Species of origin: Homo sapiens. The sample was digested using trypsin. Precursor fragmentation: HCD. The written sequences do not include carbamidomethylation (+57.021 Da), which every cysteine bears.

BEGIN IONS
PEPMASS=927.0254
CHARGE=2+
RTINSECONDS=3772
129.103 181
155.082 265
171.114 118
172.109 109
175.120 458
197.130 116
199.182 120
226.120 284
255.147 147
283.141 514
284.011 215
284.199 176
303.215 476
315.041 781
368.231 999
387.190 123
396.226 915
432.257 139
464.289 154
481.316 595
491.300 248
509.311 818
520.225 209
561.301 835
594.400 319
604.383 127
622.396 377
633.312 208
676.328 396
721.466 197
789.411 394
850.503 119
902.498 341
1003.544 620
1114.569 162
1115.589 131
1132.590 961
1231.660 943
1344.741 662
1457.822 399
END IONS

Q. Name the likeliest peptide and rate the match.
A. PGAGLLLVETLLDEEKR (confidence 99%)

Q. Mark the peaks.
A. 368.231: a5, 1132.590: y9, 1231.660: y10, 396.226: b5, 561.301: y4, 509.311: b6, 1344.741: y11, 1003.544: y8, 481.316: a6, 283.141: b4, 303.215: y2, 175.120: y1, 1457.822: y12, 676.328: y5, 789.411: y6, 622.396: b7, 902.498: y7, 594.400: a7, 226.120: b3, 155.082: b2, 491.300: b6-H2O, 721.466: b8, 284.199: internal-GLL, 1114.569: y9-H2O, 255.147: a4, 432.257: y3, 604.383: b7-H2O, 387.190: internal-EEK, 850.503: b9, 171.114: internal-GL

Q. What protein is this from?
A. Probable bifunctional dTTP/UTP pyrophosphatase/methyltransferase protein (ASMTL, O95671), residues 548 to 564.

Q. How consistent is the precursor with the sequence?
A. The theoretical m/z is 927.0226, which gives an error of +3.1 ppm.

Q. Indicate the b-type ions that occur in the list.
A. b2, b3, b4, b5, b6, b7, b8 and b9.